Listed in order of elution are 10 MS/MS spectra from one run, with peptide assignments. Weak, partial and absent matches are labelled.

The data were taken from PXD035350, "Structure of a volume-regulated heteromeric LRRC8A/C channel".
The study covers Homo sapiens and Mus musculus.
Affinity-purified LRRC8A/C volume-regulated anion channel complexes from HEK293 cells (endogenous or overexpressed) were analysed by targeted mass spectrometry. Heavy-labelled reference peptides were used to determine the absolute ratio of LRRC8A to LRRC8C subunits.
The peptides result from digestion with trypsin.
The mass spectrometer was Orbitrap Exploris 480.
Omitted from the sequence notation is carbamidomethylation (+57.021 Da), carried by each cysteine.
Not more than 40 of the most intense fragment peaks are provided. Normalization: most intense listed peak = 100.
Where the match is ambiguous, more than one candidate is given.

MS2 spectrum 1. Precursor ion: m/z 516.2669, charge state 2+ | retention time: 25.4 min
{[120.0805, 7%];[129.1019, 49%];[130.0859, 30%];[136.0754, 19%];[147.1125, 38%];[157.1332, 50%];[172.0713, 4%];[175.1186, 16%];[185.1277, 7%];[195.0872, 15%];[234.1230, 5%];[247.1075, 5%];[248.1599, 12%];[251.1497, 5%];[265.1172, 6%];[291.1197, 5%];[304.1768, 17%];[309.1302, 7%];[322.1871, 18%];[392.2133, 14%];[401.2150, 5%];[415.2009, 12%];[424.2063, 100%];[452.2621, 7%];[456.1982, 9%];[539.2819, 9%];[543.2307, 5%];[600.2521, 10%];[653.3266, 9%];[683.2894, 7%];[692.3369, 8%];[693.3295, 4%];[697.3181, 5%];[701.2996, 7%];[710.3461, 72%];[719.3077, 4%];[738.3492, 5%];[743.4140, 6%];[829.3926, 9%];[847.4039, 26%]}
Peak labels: 120.0805 immonium F; 129.1019 y1-H2O; 130.0859 y1-NH3; 147.1125 y1; 157.1332 a2; 172.0713 internal-GN; 185.1277 b2; 195.0872 internal-HG; 248.1599 y2; 251.1497 internal-IH; 304.1768 b3-H2O; 309.1302 internal-HGN; 322.1871 b3; 392.2133 y4; 415.2009 y8-H2O++; 424.2063 y8++; 456.1982 internal-HGNF; 539.2819 y5; 653.3266 y6; 692.3369 y7-H2O; 710.3461 y7; 829.3926 y8-H2O; 847.4039 y8
Proposed peptide: AIHGNFSGTK 99%
Elemental formula: C45H70N14O14; Precursor error: -0.3 ppm; Intensity explained: 81%; Bond coverage: 7 of 9; Peptide ends: one end was not made by the enzyme; Stretches of unproven order: A1-I2, S7-G8

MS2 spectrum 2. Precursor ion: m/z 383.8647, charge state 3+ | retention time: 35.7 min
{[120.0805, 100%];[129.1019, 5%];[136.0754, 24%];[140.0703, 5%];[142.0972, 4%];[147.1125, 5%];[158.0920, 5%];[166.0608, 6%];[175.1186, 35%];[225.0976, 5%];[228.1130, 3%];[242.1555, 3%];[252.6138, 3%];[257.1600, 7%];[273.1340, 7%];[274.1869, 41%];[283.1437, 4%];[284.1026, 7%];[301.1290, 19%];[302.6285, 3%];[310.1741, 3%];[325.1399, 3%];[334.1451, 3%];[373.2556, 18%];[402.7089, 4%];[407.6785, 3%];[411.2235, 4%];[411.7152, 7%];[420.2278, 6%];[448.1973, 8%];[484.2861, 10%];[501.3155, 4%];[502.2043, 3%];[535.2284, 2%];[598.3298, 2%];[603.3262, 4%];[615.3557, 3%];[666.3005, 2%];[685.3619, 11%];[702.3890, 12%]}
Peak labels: 120.0805 immonium F; 136.0754 immonium Y; 158.0920 y1-NH3; 175.1186 y1; 225.0976 internal-HS; 257.1600 y2-NH3; 273.1340 internal-YH-CO; 274.1869 y2; 283.1437 a2; 301.1290 internal-YH; 325.1399 b5++; 373.2556 y3; 411.2235 y7-H2O++; 411.7152 y7-NH3++; 420.2278 y7++; 448.1973 b3; 484.2861 y4-NH3; 501.3155 y4; 502.2043 internal-YHSN; 535.2284 b4; 598.3298 y5-NH3; 615.3557 y5; 685.3619 y6-NH3; 702.3890 y6
Proposed peptide: FYHSNQVVR 99%
Elemental formula: C52H76N16O14; Precursor error: -0.4 ppm; Intensity explained: 84%; Bond coverage: 7 of 8; Peptide ends: one end was not made by the enzyme; Stretches of unproven order: F1-Y2

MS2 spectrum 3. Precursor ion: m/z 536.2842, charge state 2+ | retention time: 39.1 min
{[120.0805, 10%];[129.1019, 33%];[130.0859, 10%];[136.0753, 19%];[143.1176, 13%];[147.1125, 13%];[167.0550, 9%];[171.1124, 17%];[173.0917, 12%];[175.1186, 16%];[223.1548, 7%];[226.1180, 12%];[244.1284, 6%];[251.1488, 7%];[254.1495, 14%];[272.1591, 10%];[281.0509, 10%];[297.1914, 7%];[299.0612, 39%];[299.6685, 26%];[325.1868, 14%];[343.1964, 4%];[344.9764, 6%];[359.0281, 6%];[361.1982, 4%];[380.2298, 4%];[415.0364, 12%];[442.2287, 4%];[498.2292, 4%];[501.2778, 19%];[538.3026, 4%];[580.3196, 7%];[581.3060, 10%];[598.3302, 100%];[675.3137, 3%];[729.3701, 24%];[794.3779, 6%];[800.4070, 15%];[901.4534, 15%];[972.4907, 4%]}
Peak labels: 143.1176 a2; 171.1124 b2; 173.0917 internal-AT; 175.1186 y1; 226.1180 internal-ATA-H2O; 244.1284 internal-ATA; 254.1495 b3-H2O; 272.1591 b3; 299.6685 y6++; 325.1868 b4-H2O; 343.1964 b4; 442.2287 y9-H2O++; 501.2778 y5; 580.3196 y6-H2O; 581.3060 y6-NH3; 598.3302 y6; 729.3701 y7; 800.4070 y8; 901.4534 y9; 972.4907 y10
Proposed peptide: VATAMPPGTAR 99%
Elemental formula: C45H78N14O14S; Precursor error: -0.4 ppm; Intensity explained: 62%; Bond coverage: 7 of 10; From protein: Intraflagellar transport protein 74 homolog (IFT74, Q96LB3); Organism: Homo sapiens; Stretches of unproven order: P7-A10

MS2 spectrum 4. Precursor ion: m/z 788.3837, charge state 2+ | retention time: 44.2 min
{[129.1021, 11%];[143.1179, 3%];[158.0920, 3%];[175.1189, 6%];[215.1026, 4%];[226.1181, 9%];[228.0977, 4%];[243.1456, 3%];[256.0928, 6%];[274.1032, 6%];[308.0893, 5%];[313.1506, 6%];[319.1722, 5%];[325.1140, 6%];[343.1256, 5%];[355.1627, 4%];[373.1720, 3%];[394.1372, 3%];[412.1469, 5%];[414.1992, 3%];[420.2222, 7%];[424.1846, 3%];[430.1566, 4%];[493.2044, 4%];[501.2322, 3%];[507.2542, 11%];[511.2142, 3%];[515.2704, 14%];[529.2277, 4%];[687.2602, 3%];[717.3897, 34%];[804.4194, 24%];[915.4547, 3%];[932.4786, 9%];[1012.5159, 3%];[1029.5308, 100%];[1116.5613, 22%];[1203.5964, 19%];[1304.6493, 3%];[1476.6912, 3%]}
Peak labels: 158.0920 y1-NH3; 175.1189 y1; 215.1026 b2; 226.1181 internal-PQ; 256.0928 internal-N(+0.98)GT-H2O; 274.1032 internal-N(+0.98)GT; 313.1506 internal-SPQ; 319.1722 y3; 355.1627 b4-H2O; 373.1720 b4; 420.2222 y4; 507.2542 y5; 515.2704 y10++; 529.2277 b6-H2O; 717.3897 y7; 804.4194 y8; 915.4547 y9-NH3; 932.4786 y9; 1029.5308 y10; 1116.5613 y11; 1203.5964 y12; 1304.6493 y13; 1476.6912 y15
Proposed peptide: VN(+0.98)GTSSPQSPLSTSGR 99%
Elemental formula: C63H106N20O27; Precursor error: -0.5 ppm; Intensity explained: 81%; Bond coverage: 13 of 15; Stretches of unproven order: P10-L11, S14-G15

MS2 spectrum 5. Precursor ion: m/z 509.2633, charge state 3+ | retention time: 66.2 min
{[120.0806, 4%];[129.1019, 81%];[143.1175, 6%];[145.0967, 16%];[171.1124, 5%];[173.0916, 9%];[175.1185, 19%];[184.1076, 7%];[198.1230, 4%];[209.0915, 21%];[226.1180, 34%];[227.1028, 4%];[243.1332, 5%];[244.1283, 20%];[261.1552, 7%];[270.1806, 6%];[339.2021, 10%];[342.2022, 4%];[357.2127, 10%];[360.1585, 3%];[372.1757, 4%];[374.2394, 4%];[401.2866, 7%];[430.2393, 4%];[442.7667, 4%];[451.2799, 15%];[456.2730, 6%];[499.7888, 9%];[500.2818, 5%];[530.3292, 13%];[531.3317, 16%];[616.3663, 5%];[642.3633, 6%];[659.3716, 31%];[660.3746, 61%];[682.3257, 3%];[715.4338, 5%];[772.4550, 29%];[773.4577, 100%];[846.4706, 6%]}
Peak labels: 120.0806 immonium F; 143.1175 a2; 171.1124 b2; 175.1185 y1; 270.1806 b3; 430.2393 y4; 682.3257 y6
Proposed peptide: VAVQFADLHDTPGR 55%

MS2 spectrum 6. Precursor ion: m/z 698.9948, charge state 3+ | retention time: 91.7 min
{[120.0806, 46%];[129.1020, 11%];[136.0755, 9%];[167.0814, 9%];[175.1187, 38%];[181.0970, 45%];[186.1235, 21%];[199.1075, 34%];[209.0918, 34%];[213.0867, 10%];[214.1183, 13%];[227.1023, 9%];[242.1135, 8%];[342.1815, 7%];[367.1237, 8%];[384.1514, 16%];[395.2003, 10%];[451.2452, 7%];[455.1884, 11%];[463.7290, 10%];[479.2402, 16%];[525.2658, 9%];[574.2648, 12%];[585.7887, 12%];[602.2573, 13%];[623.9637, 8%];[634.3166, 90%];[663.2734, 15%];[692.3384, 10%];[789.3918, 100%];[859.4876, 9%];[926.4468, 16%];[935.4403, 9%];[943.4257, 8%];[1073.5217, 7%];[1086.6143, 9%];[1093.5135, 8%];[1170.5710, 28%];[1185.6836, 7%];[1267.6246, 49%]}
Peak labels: 120.0806 immonium F; 175.1187 y1; 199.1075 a2; 209.0918 b2-H2O; 213.0867 internal-PN(+0.98); 227.1023 b2; 342.1815 internal-FPP; 384.1514 internal-PN(+0.98)GN; 395.2003 y7++; 455.1884 internal-PN(+0.98)GNA; 463.7290 y8++; 479.2402 internal-PPFH; 585.7887 y10++; 602.2573 internal-PN(+0.98)GNAF; 634.3166 y11++; 663.2734 b7-H2O; 692.3384 y6; 789.3918 y7; 926.4468 y8; 1073.5217 y9; 1170.5710 y10; 1267.6246 y11
Proposed peptide: EPPN(+0.98)GNAFPPFHPGTMLDR 75%; or EPPNGN(+0.98)AFPPFHPGTMLDR 10%
Same sequence; the site is what is uncertain.

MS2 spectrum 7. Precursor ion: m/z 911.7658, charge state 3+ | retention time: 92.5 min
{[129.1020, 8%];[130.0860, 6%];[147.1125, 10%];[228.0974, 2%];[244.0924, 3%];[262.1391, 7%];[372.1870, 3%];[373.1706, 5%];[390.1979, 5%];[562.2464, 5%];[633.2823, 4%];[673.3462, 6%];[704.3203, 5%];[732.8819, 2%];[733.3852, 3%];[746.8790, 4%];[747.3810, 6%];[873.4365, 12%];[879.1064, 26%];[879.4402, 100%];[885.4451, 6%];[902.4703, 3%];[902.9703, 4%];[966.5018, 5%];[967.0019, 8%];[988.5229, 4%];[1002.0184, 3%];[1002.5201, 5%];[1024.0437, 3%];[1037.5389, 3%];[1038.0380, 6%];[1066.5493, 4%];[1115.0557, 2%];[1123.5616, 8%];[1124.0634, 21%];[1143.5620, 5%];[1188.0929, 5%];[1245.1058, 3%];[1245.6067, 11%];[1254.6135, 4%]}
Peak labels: 129.1020 y1-H2O; 130.0860 y1-NH3; 147.1125 y1; 228.0974 b3-H3PO4; 244.0924 internal-AGD; 262.1391 y2; 372.1870 y3-H2O; 373.1706 y3-NH3; 390.1979 y3; 562.2464 y5; 633.2823 y6; 673.3462 b12-H3PO4++; 704.3203 y7; 746.8790 b13-H3PO4++; 747.3810 b13-H3PO4++ isotope; 879.1064 precursor-H3PO4+++; 902.4703 b16-H3PO4++; 902.9703 b16-H3PO4++ isotope; 966.5018 b17-H3PO4++; 967.0019 b17-H3PO4++ isotope; 1002.0184 b18-H3PO4++; 1002.5201 b18-H3PO4++ isotope; 1037.5389 b19-H3PO4++; 1038.0380 b19-H3PO4++ isotope; 1123.5616 b21-H3PO4++; 1124.0634 b21-H3PO4++ isotope; 1143.5620 y11; 1245.1058 b23-H3PO4++
Proposed peptide: ASS(+79.97)LLSRFSREEFPTLQAAGDQDK 25%; or ASSLLS(+79.97)RFSREEFPTLQAAGDQDK 25%; or AS(+79.97)SLLSRFSREEFPTLQAAGDQDK 20%; or ASSLLSRFS(+79.97)REEFPTLQAAGDQDK 15%
Same sequence; the site is what is uncertain.
From protein: Protein PRRC2A (PRRC2A, P48634); Organism: Homo sapiens

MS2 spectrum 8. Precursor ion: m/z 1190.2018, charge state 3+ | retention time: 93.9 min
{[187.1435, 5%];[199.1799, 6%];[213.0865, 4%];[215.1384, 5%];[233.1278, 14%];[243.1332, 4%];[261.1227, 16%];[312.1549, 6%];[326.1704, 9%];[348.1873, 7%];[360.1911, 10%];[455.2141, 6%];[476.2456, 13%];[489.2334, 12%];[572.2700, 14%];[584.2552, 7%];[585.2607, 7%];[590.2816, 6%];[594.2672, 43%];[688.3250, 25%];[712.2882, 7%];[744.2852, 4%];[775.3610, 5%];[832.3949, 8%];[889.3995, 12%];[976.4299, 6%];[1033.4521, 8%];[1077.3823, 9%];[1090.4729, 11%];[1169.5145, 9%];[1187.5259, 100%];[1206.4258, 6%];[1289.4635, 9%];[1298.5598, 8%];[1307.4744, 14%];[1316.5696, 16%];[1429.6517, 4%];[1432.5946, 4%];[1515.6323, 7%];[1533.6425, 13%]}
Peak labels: 187.1435 internal-TL-CO; 199.1799 a2; 213.0865 internal-PD; 215.1384 internal-TL; 243.1332 internal-LE; 326.1704 internal-PLD; 348.1873 y4; 455.2141 internal-PLDE; 476.2456 y6; 584.2552 internal-PLDEE; 585.2607 y15-H2O++; 594.2672 y15++; 688.3250 y8; 744.2852 internal-PLDEEC; 775.3610 y9; 889.3995 y11; 976.4299 y12; 1033.4521 y13; 1090.4729 y14; 1169.5145 y15-H2O; 1187.5259 y15; 1298.5598 y16-H2O; 1316.5696 y16; 1429.6517 y17; 1432.5946 b12; 1515.6323 b13-H2O; 1533.6425 b13
Proposed peptide: LIPLDEECSMDETP(+15.99)YVETLEPGGSGGSPDGAGGSK at M+1 80%; or LIPLDEECSM(+15.99)DETPYVETLEPGGSGGSPDGAGGSK at M+1 10%
Same sequence; the site is what is uncertain.
From protein: Serine/threonine-protein phosphatase 1 regulatory subunit 10 (PPP1R10, Q96QC0); Organism: Homo sapiens

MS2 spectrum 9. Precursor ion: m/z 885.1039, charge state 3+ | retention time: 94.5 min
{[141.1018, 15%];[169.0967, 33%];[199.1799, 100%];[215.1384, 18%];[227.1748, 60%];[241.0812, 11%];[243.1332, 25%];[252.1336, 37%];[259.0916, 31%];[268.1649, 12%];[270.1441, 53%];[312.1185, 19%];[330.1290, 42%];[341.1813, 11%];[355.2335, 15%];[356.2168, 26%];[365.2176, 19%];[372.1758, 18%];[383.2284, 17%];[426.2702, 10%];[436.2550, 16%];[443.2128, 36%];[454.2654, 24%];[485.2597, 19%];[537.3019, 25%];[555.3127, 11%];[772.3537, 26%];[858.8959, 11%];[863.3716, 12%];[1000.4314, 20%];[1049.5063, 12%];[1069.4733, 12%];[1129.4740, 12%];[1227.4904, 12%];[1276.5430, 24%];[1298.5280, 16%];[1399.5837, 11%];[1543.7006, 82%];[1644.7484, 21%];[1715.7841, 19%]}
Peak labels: 141.1018 internal-AP-CO; 169.0967 internal-AP; 199.1799 a2; 215.1384 internal-TI; 227.1748 b2; 241.0812 internal-EE-H2O; 243.1332 internal-IE; 252.1336 internal-PAT-H2O; 259.0916 internal-EE; 268.1649 internal-PAV; 270.1441 internal-PAT; 312.1185 internal-EEA-H2O; 330.1290 internal-EEA; 341.1813 internal-APAT; 356.2168 b3; 372.1758 internal-IEE; 383.2284 internal-PATI; 443.2128 internal-IEEA; 454.2654 internal-PATIA; 485.2597 b4; 555.3127 internal-PATIAT; 772.3537 y13++; 863.3716 y7; 1000.4314 y8; 1049.5063 y19++; 1129.4740 y9; 1276.5430 y10; 1543.7006 y13; 1644.7484 y14; 1715.7841 y15
Proposed peptide: IIEEAPATIATPAVFEHM(+15.99)E(-18.01)QCAVK 35%

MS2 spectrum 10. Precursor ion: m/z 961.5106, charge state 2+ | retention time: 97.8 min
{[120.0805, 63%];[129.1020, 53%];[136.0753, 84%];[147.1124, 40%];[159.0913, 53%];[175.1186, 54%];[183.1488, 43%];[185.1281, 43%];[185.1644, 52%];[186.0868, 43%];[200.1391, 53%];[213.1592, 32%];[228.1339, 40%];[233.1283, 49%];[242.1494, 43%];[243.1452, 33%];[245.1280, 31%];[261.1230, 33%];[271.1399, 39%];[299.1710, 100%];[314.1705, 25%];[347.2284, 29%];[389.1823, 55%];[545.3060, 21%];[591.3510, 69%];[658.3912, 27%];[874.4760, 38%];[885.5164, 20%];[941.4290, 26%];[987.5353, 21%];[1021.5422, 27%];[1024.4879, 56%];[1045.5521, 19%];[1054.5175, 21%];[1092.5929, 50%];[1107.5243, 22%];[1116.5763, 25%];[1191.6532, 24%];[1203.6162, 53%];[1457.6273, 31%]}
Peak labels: 120.0805 immonium F; 136.0753 immonium Y; 175.1186 y1; 228.1339 internal-GAV; 242.1494 b3; 299.1710 internal-QVA; 874.4760 y7; 1021.5422 y8; 1191.6532 y10
Proposed peptide: LGAVFN(+0.98)QVAFPLQYTPR 75%; or LGAVFNQ(+0.98)VAFPLQYTPR 10%
Same sequence; the site is what is uncertain.